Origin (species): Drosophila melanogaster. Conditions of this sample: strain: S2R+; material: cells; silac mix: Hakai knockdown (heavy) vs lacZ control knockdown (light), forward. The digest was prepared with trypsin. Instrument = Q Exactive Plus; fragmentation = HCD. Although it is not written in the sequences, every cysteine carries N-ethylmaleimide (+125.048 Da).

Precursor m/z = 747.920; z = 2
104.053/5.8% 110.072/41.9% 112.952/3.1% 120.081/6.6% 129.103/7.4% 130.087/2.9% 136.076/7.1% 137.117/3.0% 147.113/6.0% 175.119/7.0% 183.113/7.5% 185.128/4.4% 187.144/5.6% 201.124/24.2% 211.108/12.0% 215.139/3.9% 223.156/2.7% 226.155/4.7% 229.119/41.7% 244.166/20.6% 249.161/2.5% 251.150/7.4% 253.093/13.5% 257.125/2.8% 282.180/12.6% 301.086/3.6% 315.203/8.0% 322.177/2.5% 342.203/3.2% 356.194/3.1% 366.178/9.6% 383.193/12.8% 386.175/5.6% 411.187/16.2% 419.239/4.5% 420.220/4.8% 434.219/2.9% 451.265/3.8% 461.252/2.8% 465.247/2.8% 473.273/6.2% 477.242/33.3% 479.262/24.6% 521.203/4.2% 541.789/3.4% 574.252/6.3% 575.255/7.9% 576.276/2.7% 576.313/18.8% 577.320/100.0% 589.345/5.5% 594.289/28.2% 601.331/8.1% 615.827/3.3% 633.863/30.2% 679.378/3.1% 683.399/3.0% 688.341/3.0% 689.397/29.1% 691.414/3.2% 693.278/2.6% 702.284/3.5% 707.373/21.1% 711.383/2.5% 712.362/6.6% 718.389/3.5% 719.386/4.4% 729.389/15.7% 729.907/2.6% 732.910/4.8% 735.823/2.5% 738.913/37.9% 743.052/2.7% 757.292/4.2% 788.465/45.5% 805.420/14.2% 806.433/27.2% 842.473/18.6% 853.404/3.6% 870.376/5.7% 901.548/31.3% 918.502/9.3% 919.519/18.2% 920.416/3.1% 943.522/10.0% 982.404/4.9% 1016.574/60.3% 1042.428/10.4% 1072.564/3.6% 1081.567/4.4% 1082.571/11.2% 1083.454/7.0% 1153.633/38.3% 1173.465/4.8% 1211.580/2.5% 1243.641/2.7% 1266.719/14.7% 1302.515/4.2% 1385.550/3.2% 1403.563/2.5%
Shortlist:
  (+42.01)-SVIHDIVLVGGSTR [0.75]
Fragment assignments: y1+ (175.119), y4+ (420.220), y5+ (477.242), y6+ (576.313), y7+ (689.397), y8+ (788.465), y9+ (901.548), y10+ (1016.574), y11+ (1153.633), y11++ (577.320), y12+ (1266.719), y12++ (633.863), y13++ (683.399), b2+ (229.119), b3+ (342.203), b4+ (479.262), b5+ (594.289), b6+ (707.373), b8+ (919.519), b2-H2O+ (211.108), b4-H2O+ (461.252), b5-H2O+ (576.276), b8-H2O++ (451.265), b12-H2O++ (601.331), a2+ (201.124), a6+ (679.378), precursor-H2O++ (738.913), int. IH-CO (223.156), int. IH (251.150), int. HD (253.093), int. IHD (366.178), int. VIHD (465.247), imm. H (110.072)